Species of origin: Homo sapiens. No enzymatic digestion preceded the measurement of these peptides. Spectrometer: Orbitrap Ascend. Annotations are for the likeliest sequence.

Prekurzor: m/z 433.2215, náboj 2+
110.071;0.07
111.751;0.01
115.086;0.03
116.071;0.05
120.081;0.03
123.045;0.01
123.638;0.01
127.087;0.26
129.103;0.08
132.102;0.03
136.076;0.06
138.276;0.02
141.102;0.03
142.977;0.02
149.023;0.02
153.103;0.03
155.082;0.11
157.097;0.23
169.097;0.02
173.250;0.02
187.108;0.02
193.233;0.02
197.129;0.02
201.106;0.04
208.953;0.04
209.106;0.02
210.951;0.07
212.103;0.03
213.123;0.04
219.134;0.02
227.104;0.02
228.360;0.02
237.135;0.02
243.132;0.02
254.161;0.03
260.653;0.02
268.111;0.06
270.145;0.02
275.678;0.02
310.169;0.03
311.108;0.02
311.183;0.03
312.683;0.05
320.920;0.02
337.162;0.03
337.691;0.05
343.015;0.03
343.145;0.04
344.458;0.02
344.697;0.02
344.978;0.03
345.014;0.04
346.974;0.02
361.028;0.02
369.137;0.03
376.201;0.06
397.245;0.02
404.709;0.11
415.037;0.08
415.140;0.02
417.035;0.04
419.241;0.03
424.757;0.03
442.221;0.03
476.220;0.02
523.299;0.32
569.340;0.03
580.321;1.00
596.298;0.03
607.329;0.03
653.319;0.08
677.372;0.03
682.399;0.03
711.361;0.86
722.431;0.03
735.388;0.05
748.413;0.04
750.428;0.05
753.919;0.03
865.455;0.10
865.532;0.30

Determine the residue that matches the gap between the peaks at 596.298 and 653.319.
The match is glycine (G): gap 57.021, residue mass 57.021.

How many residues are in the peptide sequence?
It contains 9 residues.

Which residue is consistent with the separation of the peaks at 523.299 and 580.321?
The separation is 57.022, consistent with glycine (G) at residue mass 57.021.

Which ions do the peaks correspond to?
116.071	y1 +P
213.123	y2 +P
270.145	y3 +G
523.299	y5 +PR
580.321	y6 +G
711.361	y7 +M
404.709	y8^2+ +P
155.082	b2 +GP
343.145	b4 +MG
596.298	b6 +PR
653.319	b7 +G
268.111	b3-H2O
127.087	a2
254.161	internal PR
311.183	internal GPR
442.221	internal MGPR

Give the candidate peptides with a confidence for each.
GPMGPRGPP, probability 99%

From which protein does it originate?
Collagen alpha-1(II) chain (COL2A1, P02458), residues 204 to 212 (shared; other genes: 1).

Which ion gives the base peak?
The signal at m/z 580.321 is annotated y6: the last 6 residues (GPRGPP), charge 1+.

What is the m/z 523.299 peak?
The ion y5 accounts for m/z 523.299: the last 5 residues (PRGPP), charge 1+.

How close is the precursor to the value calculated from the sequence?
The error is +1.0 ppm relative to the theoretical m/z of 433.2211.